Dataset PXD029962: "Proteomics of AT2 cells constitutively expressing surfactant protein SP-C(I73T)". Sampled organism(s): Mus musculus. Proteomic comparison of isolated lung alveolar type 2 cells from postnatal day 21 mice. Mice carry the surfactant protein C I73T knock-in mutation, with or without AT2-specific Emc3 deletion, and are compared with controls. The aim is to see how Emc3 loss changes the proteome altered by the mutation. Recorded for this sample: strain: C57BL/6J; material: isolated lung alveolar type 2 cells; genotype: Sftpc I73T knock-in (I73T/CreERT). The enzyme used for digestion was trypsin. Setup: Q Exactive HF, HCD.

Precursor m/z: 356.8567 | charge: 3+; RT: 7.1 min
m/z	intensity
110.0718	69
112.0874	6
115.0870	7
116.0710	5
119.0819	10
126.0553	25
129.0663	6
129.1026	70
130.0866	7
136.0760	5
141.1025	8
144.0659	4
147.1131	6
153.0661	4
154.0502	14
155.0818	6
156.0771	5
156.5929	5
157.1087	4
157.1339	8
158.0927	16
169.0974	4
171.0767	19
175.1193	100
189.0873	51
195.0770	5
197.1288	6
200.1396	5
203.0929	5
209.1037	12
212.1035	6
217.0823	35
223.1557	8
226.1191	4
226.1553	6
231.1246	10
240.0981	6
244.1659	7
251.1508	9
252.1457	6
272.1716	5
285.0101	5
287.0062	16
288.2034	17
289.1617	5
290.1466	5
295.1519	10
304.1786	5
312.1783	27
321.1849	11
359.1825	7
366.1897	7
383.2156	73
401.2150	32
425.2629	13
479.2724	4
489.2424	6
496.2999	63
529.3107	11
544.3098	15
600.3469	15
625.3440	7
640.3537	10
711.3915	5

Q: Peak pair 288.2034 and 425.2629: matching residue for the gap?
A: The residue matching the gap of 137.0595 is histidine (H), residue mass 137.0589.

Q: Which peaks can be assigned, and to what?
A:
175.1193 → y1
288.2034 → y2
425.2629 → y3
640.3537 → y5
711.3915 → y6
157.1087 → y1-H2O
158.0927 → y1-NH3
212.1035 → b2-H2O
110.0718 → imm. H
112.0874 → imm. R-NH3

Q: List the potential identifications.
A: TQQASQHIR (prob. 98%)

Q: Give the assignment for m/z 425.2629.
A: m/z 425.2629 represents y3, namely the last 3 residues (HIR), charge 1+.

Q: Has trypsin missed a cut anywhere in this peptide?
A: Missed sites: 0.

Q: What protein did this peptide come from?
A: La-related protein 7 (Larp7, Q05CL8), residues 557 to 565.